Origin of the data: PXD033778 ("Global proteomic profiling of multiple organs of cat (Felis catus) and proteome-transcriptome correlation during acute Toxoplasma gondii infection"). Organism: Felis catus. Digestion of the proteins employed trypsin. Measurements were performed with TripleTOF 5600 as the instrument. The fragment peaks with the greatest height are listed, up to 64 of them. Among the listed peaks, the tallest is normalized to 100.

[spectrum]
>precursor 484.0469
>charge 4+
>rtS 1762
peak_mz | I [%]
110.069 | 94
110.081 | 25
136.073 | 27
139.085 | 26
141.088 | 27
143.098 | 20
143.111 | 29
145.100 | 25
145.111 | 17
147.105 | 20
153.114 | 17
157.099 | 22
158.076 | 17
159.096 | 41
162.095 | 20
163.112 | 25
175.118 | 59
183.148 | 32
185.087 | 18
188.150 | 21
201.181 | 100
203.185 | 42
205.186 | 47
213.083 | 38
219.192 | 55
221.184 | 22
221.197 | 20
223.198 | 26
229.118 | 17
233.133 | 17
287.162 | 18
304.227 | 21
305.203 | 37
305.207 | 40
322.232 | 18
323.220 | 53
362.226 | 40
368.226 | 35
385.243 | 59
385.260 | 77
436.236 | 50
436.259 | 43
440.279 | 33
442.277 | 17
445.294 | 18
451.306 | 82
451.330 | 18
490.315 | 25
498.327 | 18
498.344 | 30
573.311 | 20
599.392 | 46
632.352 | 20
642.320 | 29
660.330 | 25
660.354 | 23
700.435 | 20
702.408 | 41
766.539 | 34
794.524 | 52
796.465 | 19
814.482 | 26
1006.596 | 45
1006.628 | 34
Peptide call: [+304.2054]-GK[+304.2054]PDLNTTLPIR - 99%
Modifications: an iTRAQ 8-plex tag on the N-terminus and an iTRAQ 8-plex tag on K2 | Molecular formula: C72[13C]14H149N23[15N]2O24 | Error: -1.7 ppm | Cleavages seen: 8 of 11 | Protein match: MBD domain-containing protein (MBD2, A0ABI7XS29) | Position in protein: 234-245 | Organism: Felis catus | Measured neutral mass: 1932.158 Da | Residues whose order the peaks leave open: G1-K2, P3-D4, P10-I11
Marked peaks:
mz,ion
385.260,y3
175.118,y1
794.524,b2
599.392,y5
368.226,y3-17
766.539,a2
1006.628,b4
498.344,y4
814.482,y7
700.435,y6
796.465,y7-18